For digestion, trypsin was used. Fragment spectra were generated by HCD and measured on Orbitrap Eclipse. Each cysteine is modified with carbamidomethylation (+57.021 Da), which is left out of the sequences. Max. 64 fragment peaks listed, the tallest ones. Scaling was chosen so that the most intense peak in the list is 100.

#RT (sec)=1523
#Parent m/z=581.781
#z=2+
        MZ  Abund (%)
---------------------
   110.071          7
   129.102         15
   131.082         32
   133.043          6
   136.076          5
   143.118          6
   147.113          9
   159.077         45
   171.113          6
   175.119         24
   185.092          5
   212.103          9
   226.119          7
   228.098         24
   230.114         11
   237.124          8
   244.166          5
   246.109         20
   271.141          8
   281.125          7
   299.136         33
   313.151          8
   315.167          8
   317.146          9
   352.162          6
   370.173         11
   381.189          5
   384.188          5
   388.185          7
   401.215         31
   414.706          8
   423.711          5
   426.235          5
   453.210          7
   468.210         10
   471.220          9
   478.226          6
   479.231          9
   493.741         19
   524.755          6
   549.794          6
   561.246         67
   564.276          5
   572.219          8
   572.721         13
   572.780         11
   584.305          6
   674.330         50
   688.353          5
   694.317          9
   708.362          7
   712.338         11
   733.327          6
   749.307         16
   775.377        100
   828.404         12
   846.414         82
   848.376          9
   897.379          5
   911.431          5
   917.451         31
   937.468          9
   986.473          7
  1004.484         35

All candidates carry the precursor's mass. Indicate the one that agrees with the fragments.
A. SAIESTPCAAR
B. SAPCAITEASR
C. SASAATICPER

C, peptide SASAATICPER.

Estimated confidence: 0.99
Fragment assignments: 131.082 a(2)+, 133.043 C(cam) immonium, 159.077 b(2)+, 175.119 y(1)+, 212.103 internal-ASA-H2O, 228.098 b(3)-H2O+, 230.114 internal-ASA, 246.109 b(3)+, 299.136 b(4)-H2O+, 317.146 b(4)+, 370.173 b(5)-H2O+, 384.188 y(3)-NH3+, 388.185 b(5)+, 401.215 y(3)+, 414.706 y(7)-H2O++, 423.711 y(7)++, 471.220 b(6)-H2O+, 493.741 y(9)-H2O++, 561.246 y(4)+, 572.780 precursor-H2O++, 584.305 b(7)-H2O+, 674.330 y(5)+, 775.377 y(6)+, 828.404 y(7)-H2O+, 846.414 y(7)+, 917.451 y(8)+, 986.473 y(9)-H2O+, 1004.484 y(9)+